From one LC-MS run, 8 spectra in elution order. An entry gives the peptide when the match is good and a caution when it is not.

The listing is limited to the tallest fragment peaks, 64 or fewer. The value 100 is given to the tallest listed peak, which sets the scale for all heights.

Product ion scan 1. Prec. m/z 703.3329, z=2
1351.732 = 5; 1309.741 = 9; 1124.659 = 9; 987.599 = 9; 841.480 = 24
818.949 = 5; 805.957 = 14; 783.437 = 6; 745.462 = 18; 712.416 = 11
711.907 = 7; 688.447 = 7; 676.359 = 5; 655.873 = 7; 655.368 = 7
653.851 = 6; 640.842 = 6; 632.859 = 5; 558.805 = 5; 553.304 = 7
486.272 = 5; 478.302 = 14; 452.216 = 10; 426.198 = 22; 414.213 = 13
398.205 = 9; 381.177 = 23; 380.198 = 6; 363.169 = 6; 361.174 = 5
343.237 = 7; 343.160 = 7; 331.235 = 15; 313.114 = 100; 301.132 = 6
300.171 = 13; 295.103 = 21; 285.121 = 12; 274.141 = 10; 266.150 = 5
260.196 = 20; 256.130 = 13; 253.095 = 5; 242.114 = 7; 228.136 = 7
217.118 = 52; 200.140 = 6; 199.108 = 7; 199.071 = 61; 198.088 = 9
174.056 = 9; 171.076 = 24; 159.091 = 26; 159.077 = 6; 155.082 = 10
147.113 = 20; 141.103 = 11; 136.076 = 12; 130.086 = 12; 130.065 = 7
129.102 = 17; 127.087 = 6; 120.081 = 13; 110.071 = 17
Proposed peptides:
1. IWNLSENSTSGPT, 90%
From protein: F-box-like/WD repeat-containing protein TBL1XR1 (Tbl1xr1, Q8BHJ5); Order not shown by the fragments: I1-W2, L4-T9, P12-T13
Labelled peaks:
1351.732 = 5 [unknown]; 1309.741 = 9 [unknown]; 1124.659 = 9 [unknown]; 987.599 = 9 [unknown]; 841.480 = 24 [unknown]
818.949 = 5 [unknown]; 805.957 = 14 [unknown]; 783.437 = 6 [unknown]; 745.462 = 18 [unknown]; 712.416 = 11 [unknown]
711.907 = 7 [unknown]; 688.447 = 7 [unknown]; 676.359 = 5 [unknown]; 655.873 = 7 [unknown]; 655.368 = 7 [unknown]
653.851 = 6 [unknown]; 640.842 = 6 [unknown]; 632.859 = 5 [unknown]; 558.805 = 5 [unknown]; 553.304 = 7 [unknown]
486.272 = 5 [unknown]; 478.302 = 14 [unknown]; 452.216 = 10 [unknown]; 426.198 = 22 [unknown]; 414.213 = 13 [b3]
398.205 = 9 [unknown]; 381.177 = 23 [unknown]; 380.198 = 6 [unknown]; 363.169 = 6 [unknown]; 361.174 = 5 [y4]
343.237 = 7 [unknown]; 343.160 = 7 [y4-H2O]; 331.235 = 15 [unknown]; 313.114 = 100 [unknown]; 301.132 = 6 [unknown]
300.171 = 13 [b2]; 295.103 = 21 [unknown]; 285.121 = 12 [unknown]; 274.141 = 10 [y3]; 266.150 = 5 [unknown]
260.196 = 20 [unknown]; 256.130 = 13 [y3-H2O]; 253.095 = 5 [unknown]; 242.114 = 7 [unknown]; 228.136 = 7 [unknown]
217.118 = 52 [y2]; 200.140 = 6 [unknown]; 199.108 = 7 [y2-H2O]; 199.071 = 61 [unknown]; 198.088 = 9 [unknown]
174.056 = 9 [unknown]; 171.076 = 24 [unknown]; 159.091 = 26 [immonium W]; 159.077 = 6 [unknown]; 155.082 = 10 [unknown]
147.113 = 20 [unknown]; 141.103 = 11 [unknown]; 136.076 = 12 [unknown]; 130.086 = 12 [unknown]; 130.065 = 7 [unknown]
129.102 = 17 [unknown]; 127.087 = 6 [unknown]; 120.081 = 13 [unknown]; 110.071 = 17 [unknown]

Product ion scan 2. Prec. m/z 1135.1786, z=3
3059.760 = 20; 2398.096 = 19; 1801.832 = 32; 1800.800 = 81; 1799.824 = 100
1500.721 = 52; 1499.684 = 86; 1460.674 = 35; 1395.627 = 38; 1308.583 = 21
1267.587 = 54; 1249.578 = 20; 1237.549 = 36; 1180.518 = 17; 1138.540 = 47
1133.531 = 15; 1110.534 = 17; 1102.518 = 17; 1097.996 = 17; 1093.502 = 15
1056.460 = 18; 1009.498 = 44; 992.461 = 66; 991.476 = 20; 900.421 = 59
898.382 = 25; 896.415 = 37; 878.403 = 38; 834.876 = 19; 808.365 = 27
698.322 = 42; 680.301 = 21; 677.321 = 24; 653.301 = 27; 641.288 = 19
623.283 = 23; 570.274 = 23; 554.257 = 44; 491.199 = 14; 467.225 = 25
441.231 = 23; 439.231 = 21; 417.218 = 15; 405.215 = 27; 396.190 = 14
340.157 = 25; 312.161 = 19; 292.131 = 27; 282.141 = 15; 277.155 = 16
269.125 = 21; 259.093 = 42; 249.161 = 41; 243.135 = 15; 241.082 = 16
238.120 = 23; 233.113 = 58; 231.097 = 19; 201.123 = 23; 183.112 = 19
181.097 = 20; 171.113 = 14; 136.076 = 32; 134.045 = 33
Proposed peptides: unassigned

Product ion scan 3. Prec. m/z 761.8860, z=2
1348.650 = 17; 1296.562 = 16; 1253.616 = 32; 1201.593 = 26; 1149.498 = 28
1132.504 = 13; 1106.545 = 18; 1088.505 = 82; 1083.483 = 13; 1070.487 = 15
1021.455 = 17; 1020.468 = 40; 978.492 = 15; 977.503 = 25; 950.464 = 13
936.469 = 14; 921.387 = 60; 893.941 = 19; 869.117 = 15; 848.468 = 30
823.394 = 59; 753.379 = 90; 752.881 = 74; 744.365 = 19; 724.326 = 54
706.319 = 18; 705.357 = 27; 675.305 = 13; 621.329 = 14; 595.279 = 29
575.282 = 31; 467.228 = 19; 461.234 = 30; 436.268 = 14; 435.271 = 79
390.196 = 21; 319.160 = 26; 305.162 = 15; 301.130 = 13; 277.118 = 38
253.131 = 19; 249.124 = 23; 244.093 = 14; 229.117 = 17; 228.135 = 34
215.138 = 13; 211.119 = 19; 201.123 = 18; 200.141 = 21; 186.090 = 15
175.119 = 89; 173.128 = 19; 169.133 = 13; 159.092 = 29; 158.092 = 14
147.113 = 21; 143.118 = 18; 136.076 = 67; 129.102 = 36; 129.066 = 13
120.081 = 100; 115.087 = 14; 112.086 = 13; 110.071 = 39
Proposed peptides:
1. (+42.01)-ARFEELNADLFR, 70%
Labelled peaks:
1348.650 = 17 [b11]; 1296.562 = 16 [unknown]; 1253.616 = 32 [y10]; 1201.593 = 26 [b10]; 1149.498 = 28 [unknown]
1132.504 = 13 [unknown]; 1106.545 = 18 [y9]; 1088.505 = 82 [b9]; 1083.483 = 13 [unknown]; 1070.487 = 15 [b9-H2O]
1021.455 = 17 [unknown]; 1020.468 = 40 [unknown]; 978.492 = 15 [unknown]; 977.503 = 25 [y8]; 950.464 = 13 [unknown]
936.469 = 14 [unknown]; 921.387 = 60 [unknown]; 893.941 = 19 [unknown]; 869.117 = 15 [unknown]; 848.468 = 30 [y7]
823.394 = 59 [unknown]; 753.379 = 90 [prec-NH3(2+)]; 752.881 = 74 [prec-H2O(2+)]; 744.365 = 19 [unknown]; 724.326 = 54 [unknown]
706.319 = 18 [unknown]; 705.357 = 27 [y11(2+)]; 675.305 = 13 [b5]; 621.329 = 14 [y5]; 595.279 = 29 [unknown]
575.282 = 31 [unknown]; 467.228 = 19 [unknown]; 461.234 = 30 [unknown]; 436.268 = 14 [unknown]; 435.271 = 79 [y3]
390.196 = 21 [unknown]; 319.160 = 26 [unknown]; 305.162 = 15 [y2-NH3]; 301.130 = 13 [unknown]; 277.118 = 38 [FE internal]
253.131 = 19 [b2-NH3]; 249.124 = 23 [FE-CO internal]; 244.093 = 14 [unknown]; 229.117 = 17 [DL internal]; 228.135 = 34 [LN internal]
215.138 = 13 [unknown]; 211.119 = 19 [unknown]; 201.123 = 18 [DL-CO internal]; 200.141 = 21 [LN-CO internal]; 186.090 = 15 [unknown]
175.119 = 89 [y1]; 173.128 = 19 [unknown]; 169.133 = 13 [unknown]; 159.092 = 29 [unknown]; 158.092 = 14 [y1-NH3]
147.113 = 21 [unknown]; 143.118 = 18 [unknown]; 136.076 = 67 [unknown]; 129.102 = 36 [unknown]; 129.066 = 13 [unknown]
120.081 = 100 [immonium F]; 115.087 = 14 [unknown]; 112.086 = 13 [immonium R-NH3]; 110.071 = 39 [unknown]

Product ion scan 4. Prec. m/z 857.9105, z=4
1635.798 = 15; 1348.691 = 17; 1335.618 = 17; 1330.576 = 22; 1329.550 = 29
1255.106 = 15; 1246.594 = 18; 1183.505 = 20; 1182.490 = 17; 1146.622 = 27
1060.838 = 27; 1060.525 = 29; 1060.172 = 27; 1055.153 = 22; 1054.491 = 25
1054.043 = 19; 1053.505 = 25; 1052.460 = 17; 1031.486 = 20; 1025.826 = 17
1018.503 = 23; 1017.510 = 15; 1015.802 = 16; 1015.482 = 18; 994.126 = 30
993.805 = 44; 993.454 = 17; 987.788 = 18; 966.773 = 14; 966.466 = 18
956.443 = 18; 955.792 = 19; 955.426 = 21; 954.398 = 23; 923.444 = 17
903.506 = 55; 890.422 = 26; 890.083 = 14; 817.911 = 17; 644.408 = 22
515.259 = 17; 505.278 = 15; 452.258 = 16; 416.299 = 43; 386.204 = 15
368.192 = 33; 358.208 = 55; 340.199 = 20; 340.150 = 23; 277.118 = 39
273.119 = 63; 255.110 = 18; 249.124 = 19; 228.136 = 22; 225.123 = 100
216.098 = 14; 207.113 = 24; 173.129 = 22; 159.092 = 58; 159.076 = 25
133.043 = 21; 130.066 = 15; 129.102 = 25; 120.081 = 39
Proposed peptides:
1. GTGGIFEVC(+57.02)W(+31.99)NAAGDKVGASASDGSVC(+57.02)VLDLRK, 35%
Labelled peaks:
1635.798 = 15 [y31(2+)]; 1348.691 = 17 [y12]; 1335.618 = 17 [unknown]; 1330.576 = 22 [unknown]; 1329.550 = 29 [unknown]
1255.106 = 15 [unknown]; 1246.594 = 18 [unknown]; 1183.505 = 20 [unknown]; 1182.490 = 17 [unknown]; 1146.622 = 27 [y10]
1060.838 = 27 [unknown]; 1060.525 = 29 [unknown]; 1060.172 = 27 [unknown]; 1055.153 = 22 [unknown]; 1054.491 = 25 [unknown]
1054.043 = 19 [unknown]; 1053.505 = 25 [unknown]; 1052.460 = 17 [unknown]; 1031.486 = 20 [unknown]; 1025.826 = 17 [unknown]
1018.503 = 23 [unknown]; 1017.510 = 15 [y20(2+)]; 1015.802 = 16 [unknown]; 1015.482 = 18 [unknown]; 994.126 = 30 [unknown]
993.805 = 44 [unknown]; 993.454 = 17 [unknown]; 987.788 = 18 [unknown]; 966.773 = 14 [unknown]; 966.466 = 18 [unknown]
956.443 = 18 [unknown]; 955.792 = 19 [unknown]; 955.426 = 21 [unknown]; 954.398 = 23 [unknown]; 923.444 = 17 [unknown]
903.506 = 55 [y7]; 890.422 = 26 [y25(3+) isotope]; 890.083 = 14 [y25(3+)]; 817.911 = 17 [y16(2+)]; 644.408 = 22 [y5]
515.259 = 17 [b6-H2O]; 505.278 = 15 [unknown]; 452.258 = 16 [y7(2+)]; 416.299 = 43 [y3]; 386.204 = 15 [b5]
368.192 = 33 [b5-H2O]; 358.208 = 55 [a5]; 340.199 = 20 [unknown]; 340.150 = 23 [unknown]; 277.118 = 39 [unknown]
273.119 = 63 [b4]; 255.110 = 18 [b4-H2O]; 249.124 = 19 [unknown]; 228.136 = 22 [GGI internal]; 225.123 = 100 [unknown]
216.098 = 14 [b3]; 207.113 = 24 [unknown]; 173.129 = 22 [unknown]; 159.092 = 58 [immonium W]; 159.076 = 25 [b2]
133.043 = 21 [immonium C(cam)]; 130.066 = 15 [unknown]; 129.102 = 25 [y1-H2O]; 120.081 = 39 [immonium F]

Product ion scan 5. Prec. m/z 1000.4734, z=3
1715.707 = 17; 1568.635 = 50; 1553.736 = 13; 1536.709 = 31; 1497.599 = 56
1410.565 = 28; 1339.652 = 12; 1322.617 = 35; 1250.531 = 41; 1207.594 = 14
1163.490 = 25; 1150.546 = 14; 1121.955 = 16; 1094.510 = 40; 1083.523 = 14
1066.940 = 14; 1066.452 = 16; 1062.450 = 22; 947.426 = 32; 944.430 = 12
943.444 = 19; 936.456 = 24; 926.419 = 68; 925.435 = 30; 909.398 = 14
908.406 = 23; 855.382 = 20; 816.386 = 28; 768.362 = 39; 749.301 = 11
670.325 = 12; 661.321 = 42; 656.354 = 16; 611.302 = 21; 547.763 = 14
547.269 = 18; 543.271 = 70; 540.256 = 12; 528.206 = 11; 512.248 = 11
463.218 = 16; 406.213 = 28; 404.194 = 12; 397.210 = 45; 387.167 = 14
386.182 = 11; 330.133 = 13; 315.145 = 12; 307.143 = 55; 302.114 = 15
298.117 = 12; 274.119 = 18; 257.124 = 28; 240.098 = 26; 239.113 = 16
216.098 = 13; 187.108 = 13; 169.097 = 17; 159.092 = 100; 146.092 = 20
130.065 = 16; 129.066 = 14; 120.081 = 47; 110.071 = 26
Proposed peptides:
1. DEIGKGSYGVVKLAYNENDNTYYAM(+57.02)K, 20%
2. DEIGKGSYGVVKLAYNENDNTYYAMK(+57.02), 20%
Positional isomers that this scan does not fully resolve.
Labelled peaks (best match):
1715.707 = 17 [unknown]; 1568.635 = 50 [unknown]; 1553.736 = 13 [unknown]; 1536.709 = 31 [unknown]; 1497.599 = 56 [unknown]
1410.565 = 28 [unknown]; 1339.652 = 12 [unknown]; 1322.617 = 35 [unknown]; 1250.531 = 41 [unknown]; 1207.594 = 14 [unknown]
1163.490 = 25 [unknown]; 1150.546 = 14 [unknown]; 1121.955 = 16 [unknown]; 1094.510 = 40 [unknown]; 1083.523 = 14 [unknown]
1066.940 = 14 [unknown]; 1066.452 = 16 [unknown]; 1062.450 = 22 [y8]; 947.426 = 32 [y7]; 944.430 = 12 [unknown]
943.444 = 19 [unknown]; 936.456 = 24 [unknown]; 926.419 = 68 [unknown]; 925.435 = 30 [unknown]; 909.398 = 14 [unknown]
908.406 = 23 [unknown]; 855.382 = 20 [unknown]; 816.386 = 28 [unknown]; 768.362 = 39 [unknown]; 749.301 = 11 [unknown]
670.325 = 12 [unknown]; 661.321 = 42 [unknown]; 656.354 = 16 [unknown]; 611.302 = 21 [unknown]; 547.763 = 14 [unknown]
547.269 = 18 [unknown]; 543.271 = 70 [b5]; 540.256 = 12 [unknown]; 528.206 = 11 [unknown]; 512.248 = 11 [unknown]
463.218 = 16 [unknown]; 406.213 = 28 [y3]; 404.194 = 12 [unknown]; 397.210 = 45 [unknown]; 387.167 = 14 [unknown]
386.182 = 11 [unknown]; 330.133 = 13 [unknown]; 315.145 = 12 [unknown]; 307.143 = 55 [unknown]; 302.114 = 15 [unknown]
298.117 = 12 [unknown]; 274.119 = 18 [unknown]; 257.124 = 28 [unknown]; 240.098 = 26 [unknown]; 239.113 = 16 [unknown]
216.098 = 13 [unknown]; 187.108 = 13 [unknown]; 169.097 = 17 [unknown]; 159.092 = 100 [unknown]; 146.092 = 20 [unknown]
130.065 = 16 [unknown]; 129.066 = 14 [unknown]; 120.081 = 47 [unknown]; 110.071 = 26 [unknown]

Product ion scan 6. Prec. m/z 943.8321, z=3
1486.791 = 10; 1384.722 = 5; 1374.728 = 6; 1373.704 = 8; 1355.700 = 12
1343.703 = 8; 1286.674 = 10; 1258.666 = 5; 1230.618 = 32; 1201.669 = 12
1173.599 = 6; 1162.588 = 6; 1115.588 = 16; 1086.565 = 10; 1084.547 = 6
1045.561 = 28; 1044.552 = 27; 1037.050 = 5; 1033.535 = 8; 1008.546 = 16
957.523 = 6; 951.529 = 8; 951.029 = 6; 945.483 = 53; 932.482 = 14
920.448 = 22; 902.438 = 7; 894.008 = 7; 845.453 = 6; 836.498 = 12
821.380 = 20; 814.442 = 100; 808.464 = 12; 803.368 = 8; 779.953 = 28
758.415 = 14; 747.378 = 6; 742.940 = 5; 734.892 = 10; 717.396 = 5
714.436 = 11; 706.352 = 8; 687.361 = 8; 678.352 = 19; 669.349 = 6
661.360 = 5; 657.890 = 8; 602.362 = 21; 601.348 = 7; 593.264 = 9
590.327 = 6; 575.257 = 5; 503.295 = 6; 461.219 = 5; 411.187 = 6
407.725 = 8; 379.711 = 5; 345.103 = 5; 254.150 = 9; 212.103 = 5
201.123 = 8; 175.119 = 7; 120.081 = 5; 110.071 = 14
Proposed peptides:
1. GTLFDGRPIESLSLIDAVMPDVVQTR, 99%
From protein: F-box-like/WD repeat-containing protein TBL1XR1 (Tbl1xr1, Q8BHJ5); Order not shown by the fragments: G1-R7, P8-I9, V23-T25
Labelled peaks:
1486.791 = 10 [b14]; 1384.722 = 5 [unknown]; 1374.728 = 6 [unknown]; 1373.704 = 8 [b13]; 1355.700 = 12 [b13-H2O]
1343.703 = 8 [y12]; 1286.674 = 10 [b12]; 1258.666 = 5 [unknown]; 1230.618 = 32 [y11]; 1201.669 = 12 [unknown]
1173.599 = 6 [b11]; 1162.588 = 6 [unknown]; 1115.588 = 16 [y10]; 1086.565 = 10 [b10]; 1084.547 = 6 [unknown]
1045.561 = 28 [y9 isotope]; 1044.552 = 27 [y9]; 1037.050 = 5 [unknown]; 1033.535 = 8 [unknown]; 1008.546 = 16 [unknown]
957.523 = 6 [b9]; 951.529 = 8 [unknown]; 951.029 = 6 [unknown]; 945.483 = 53 [y8]; 932.482 = 14 [unknown]
920.448 = 22 [unknown]; 902.438 = 7 [unknown]; 894.008 = 7 [unknown]; 845.453 = 6 [unknown]; 836.498 = 12 [unknown]
821.380 = 20 [unknown]; 814.442 = 100 [y7]; 808.464 = 12 [unknown]; 803.368 = 8 [unknown]; 779.953 = 28 [unknown]
758.415 = 14 [unknown]; 747.378 = 6 [b7]; 742.940 = 5 [unknown]; 734.892 = 10 [b14-H2O(2+)]; 717.396 = 5 [y6]
714.436 = 11 [unknown]; 706.352 = 8 [unknown]; 687.361 = 8 [b13(2+)]; 678.352 = 19 [b13-H2O(2+)]; 669.349 = 6 [unknown]
661.360 = 5 [unknown]; 657.890 = 8 [unknown]; 602.362 = 21 [y5]; 601.348 = 7 [unknown]; 593.264 = 9 [unknown]
590.327 = 6 [unknown]; 575.257 = 5 [unknown]; 503.295 = 6 [y4]; 461.219 = 5 [unknown]; 411.187 = 6 [unknown]
407.725 = 8 [y7(2+)]; 379.711 = 5 [unknown]; 345.103 = 5 [unknown]; 254.150 = 9 [b3-H2O]; 212.103 = 5 [unknown]
201.123 = 8 [SL internal]; 175.119 = 7 [y1]; 120.081 = 5 [immonium F]; 110.071 = 14 [unknown]

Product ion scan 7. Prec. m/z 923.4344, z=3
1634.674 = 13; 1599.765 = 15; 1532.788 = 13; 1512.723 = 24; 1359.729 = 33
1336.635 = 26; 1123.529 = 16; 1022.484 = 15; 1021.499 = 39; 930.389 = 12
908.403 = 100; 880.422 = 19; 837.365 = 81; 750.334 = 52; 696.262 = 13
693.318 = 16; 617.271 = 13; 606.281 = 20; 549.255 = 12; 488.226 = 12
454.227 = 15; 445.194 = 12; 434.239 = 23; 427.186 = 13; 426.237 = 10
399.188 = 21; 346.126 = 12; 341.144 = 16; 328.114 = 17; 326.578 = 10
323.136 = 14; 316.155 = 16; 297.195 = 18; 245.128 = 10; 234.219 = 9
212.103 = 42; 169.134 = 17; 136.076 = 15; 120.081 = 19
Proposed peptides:
1. ESEVFIC(+57.02)AWNPVSDLLASGSGDSTAR, 90%
Order not shown by the fragments: S2-E3, F5-V12, S13-L15, S23-R26
Labelled peaks:
1634.674 = 13 [unknown]; 1599.765 = 15 [unknown]; 1532.788 = 13 [unknown]; 1512.723 = 24 [unknown]; 1359.729 = 33 [unknown]
1336.635 = 26 [y14]; 1123.529 = 16 [unknown]; 1022.484 = 15 [unknown]; 1021.499 = 39 [y11]; 930.389 = 12 [unknown]
908.403 = 100 [y10]; 880.422 = 19 [y25(3+)]; 837.365 = 81 [y9]; 750.334 = 52 [y8]; 696.262 = 13 [unknown]
693.318 = 16 [y7]; 617.271 = 13 [unknown]; 606.281 = 20 [y6]; 549.255 = 12 [y5]; 488.226 = 12 [unknown]
454.227 = 15 [unknown]; 445.194 = 12 [b4]; 434.239 = 23 [y4]; 427.186 = 13 [b4-H2O]; 426.237 = 10 [unknown]
399.188 = 21 [PVSD internal]; 346.126 = 12 [b3]; 341.144 = 16 [unknown]; 328.114 = 17 [b3-H2O]; 326.578 = 10 [unknown]
323.136 = 14 [unknown]; 316.155 = 16 [unknown]; 297.195 = 18 [unknown]; 245.128 = 10 [unknown]; 234.219 = 9 [unknown]
212.103 = 42 [NP internal]; 169.134 = 17 [unknown]; 136.076 = 15 [unknown]; 120.081 = 19 [immonium F]

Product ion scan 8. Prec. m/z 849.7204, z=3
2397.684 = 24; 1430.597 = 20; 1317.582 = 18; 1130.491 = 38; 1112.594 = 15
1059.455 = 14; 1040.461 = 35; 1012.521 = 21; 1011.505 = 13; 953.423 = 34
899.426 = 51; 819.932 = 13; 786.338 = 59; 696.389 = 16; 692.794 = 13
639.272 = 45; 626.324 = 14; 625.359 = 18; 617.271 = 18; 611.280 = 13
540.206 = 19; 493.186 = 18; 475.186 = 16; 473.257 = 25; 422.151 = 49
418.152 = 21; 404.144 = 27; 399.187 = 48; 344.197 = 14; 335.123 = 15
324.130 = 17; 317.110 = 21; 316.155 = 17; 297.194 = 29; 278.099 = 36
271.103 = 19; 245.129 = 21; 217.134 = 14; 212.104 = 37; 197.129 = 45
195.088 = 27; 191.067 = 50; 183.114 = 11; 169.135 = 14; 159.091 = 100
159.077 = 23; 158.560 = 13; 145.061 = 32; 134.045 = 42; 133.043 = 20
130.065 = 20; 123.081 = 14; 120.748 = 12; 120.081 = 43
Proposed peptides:
1. GHESEVFIC(+57.02)AWNPVSDLLASGSGD, 99%
Order not shown by the fragments: G1-H2, S4-E5, W11-N12, P13-L18
Labelled peaks:
2397.684 = 24 [unknown]; 1430.597 = 20 [b12]; 1317.582 = 18 [unknown]; 1130.491 = 38 [b10]; 1112.594 = 15 [unknown]
1059.455 = 14 [b9]; 1040.461 = 35 [unknown]; 1012.521 = 21 [unknown]; 1011.505 = 13 [unknown]; 953.423 = 34 [unknown]
899.426 = 51 [b8]; 819.932 = 13 [unknown]; 786.338 = 59 [b7]; 696.389 = 16 [unknown]; 692.794 = 13 [unknown]
639.272 = 45 [b6]; 626.324 = 14 [unknown]; 625.359 = 18 [PVSDLL internal]; 617.271 = 18 [unknown]; 611.280 = 13 [a6]
540.206 = 19 [b5]; 493.186 = 18 [y6]; 475.186 = 16 [y6-H2O]; 473.257 = 25 [unknown]; 422.151 = 49 [y5]
418.152 = 21 [C(+57.02)AW internal]; 404.144 = 27 [y5-H2O]; 399.187 = 48 [PVSD internal]; 344.197 = 14 [unknown]; 335.123 = 15 [y4]
324.130 = 17 [b3]; 317.110 = 21 [y4-H2O]; 316.155 = 17 [unknown]; 297.194 = 29 [unknown]; 278.099 = 36 [y3]
271.103 = 19 [unknown]; 245.129 = 21 [unknown]; 217.134 = 14 [unknown]; 212.104 = 37 [NP internal]; 197.129 = 45 [PV internal]
195.088 = 27 [b2]; 191.067 = 50 [y2]; 183.114 = 11 [unknown]; 169.135 = 14 [PV-CO internal]; 159.091 = 100 [immonium W]
159.077 = 23 [AS internal]; 158.560 = 13 [unknown]; 145.061 = 32 [SG internal]; 134.045 = 42 [y1]; 133.043 = 20 [immonium C(cam)]
130.065 = 20 [unknown]; 123.081 = 14 [unknown]; 120.748 = 12 [unknown]; 120.081 = 43 [immonium F]

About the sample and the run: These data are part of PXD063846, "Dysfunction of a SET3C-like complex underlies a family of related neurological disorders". Origin (species): Mus musculus. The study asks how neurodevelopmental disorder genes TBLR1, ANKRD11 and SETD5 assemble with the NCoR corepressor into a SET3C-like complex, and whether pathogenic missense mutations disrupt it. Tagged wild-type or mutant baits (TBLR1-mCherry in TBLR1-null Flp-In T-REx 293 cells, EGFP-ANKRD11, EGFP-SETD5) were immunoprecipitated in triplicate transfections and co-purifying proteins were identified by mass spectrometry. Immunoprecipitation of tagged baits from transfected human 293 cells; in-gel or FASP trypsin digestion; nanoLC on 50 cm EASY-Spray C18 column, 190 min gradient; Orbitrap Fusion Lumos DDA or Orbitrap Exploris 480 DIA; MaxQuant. Experimental condition: strain: Flp-In T-REx 293; material: cells; genotype: TBLR1 knockout; treatment: bait: wild-type TBLR1-mCherry. The sample was digested using trypsin. How were the ions fragmented? By HCD.